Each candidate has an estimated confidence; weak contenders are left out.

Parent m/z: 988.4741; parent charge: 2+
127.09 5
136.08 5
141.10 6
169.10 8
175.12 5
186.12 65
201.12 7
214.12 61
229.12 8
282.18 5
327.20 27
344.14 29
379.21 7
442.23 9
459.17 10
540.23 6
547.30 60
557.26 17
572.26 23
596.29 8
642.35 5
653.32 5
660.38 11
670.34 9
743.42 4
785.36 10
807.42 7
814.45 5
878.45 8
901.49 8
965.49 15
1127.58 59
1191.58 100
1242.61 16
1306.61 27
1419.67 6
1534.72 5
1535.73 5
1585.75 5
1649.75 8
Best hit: NVLDDLDPESAM(ox)LPAGFR - 99%
PTMs: oxidation on M12 | Chemical formula: C85H134N22O30S | Calculated mass: 1974.9357 Da | Error: -1.0 ppm | Share of listed intensity explained: 94% | Bond coverage: 13 of 17 | Protein match: Tropomodulin-2 (TMOD2, Q9NZR1) | Residues: 34-51 | Taxon: Homo sapiens | Order taken from the database: N1-V2, P8-E9, P14-A15, G16-F17
Peak annotations: 175.12: y1 +R; 379.21: y3 +GF; 547.30: y5 +PA; 660.38: y6 +L; 807.42: y7 +M(ox); 878.45: y8 +A; 965.49: y9 +S; 1191.58: y11 +PE; 596.29: y11++; 1306.61: y12 +D; 1534.72: y14 +DL; 1649.75: y15 +D; 214.12: b2 +NV; 327.20: b3 +L; 442.23: b4 +D; 557.26: b5 +D; 670.34: b6 +L; 785.36: b7 +D; 743.42: y7-CH4SO; 814.45: y8-CH4SO; 901.49: y9-CH4SO; 1127.58: y11-CH4SO; 1242.61: y12-CH4SO; 1585.75: y15-CH4SO; 540.23: b5-NH3; 653.32: b6-NH3; 186.12: a2; 642.35: a6; 141.10: internal PA-CO; 169.10: internal PA; 201.12: internal LD-CO; 229.12: internal LD; 282.18: internal LPA; 344.14: internal LDD; 459.17: internal DDLD; 1535.73: y14 iso1

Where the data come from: The origin of the sample is Homo sapiens. Tandem mass spectra were obtained by HCD.